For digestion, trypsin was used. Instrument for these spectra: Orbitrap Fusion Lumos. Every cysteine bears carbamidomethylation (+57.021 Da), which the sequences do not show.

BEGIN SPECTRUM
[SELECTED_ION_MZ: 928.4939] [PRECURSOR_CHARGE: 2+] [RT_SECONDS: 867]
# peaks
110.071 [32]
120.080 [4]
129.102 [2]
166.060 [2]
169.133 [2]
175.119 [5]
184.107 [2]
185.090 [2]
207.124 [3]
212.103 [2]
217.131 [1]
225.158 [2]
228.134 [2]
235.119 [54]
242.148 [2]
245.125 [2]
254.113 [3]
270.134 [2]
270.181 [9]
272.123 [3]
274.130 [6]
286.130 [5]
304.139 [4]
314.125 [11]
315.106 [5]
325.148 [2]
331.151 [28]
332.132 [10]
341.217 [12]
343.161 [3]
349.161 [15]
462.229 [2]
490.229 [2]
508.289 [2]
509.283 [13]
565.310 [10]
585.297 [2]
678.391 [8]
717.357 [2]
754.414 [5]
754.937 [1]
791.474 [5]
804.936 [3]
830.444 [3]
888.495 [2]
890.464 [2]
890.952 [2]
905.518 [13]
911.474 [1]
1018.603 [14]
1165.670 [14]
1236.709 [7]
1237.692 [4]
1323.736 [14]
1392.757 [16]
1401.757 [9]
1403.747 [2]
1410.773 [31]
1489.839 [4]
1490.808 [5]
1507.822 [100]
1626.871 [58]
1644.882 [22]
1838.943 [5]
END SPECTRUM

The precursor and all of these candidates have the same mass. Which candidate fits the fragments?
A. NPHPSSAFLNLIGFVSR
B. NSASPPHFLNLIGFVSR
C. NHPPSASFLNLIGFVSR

A - NPHPSSAFLNLIGFVSR.

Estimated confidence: 0.99
Fragment assignments:
* 175.119 = y1 +R
* 508.289 = y4 +FVS
* 565.310 = y5 +G
* 678.391 = y6 +I
* 791.474 = y7 +L
* 905.518 = y8 +N
* 1018.603 = y9 +L
* 1165.670 = y10 +F
* 1236.709 = y11 +A
* 1323.736 = y12 +S
* 1410.773 = y13 +S
* 1507.822 = y14 +P
* 754.414 = y14++
* 1644.882 = y15 +H
* 212.103 = b2 +NP
* 349.161 = b3 +H
* 245.125 = y2-NH3
* 888.495 = y8-NH3
* 1392.757 = y13-H2O
* 1490.808 = y14-NH3
* 1626.871 = y15-H2O
* 331.151 = b3-H2O
* 332.132 = b3-NH3
* 184.107 = a2
* 185.090 = internal PS
* 207.124 = internal PH-CO
* 228.134 = internal LN
* 235.119 = internal PH
* 254.113 = internal PSS-H2O
* 272.123 = internal PSS
* 341.217 = internal LNL
* 343.161 = internal PSSA
* 490.229 = internal PSSAF
* 110.071 = Imm-H
* 120.080 = Imm-F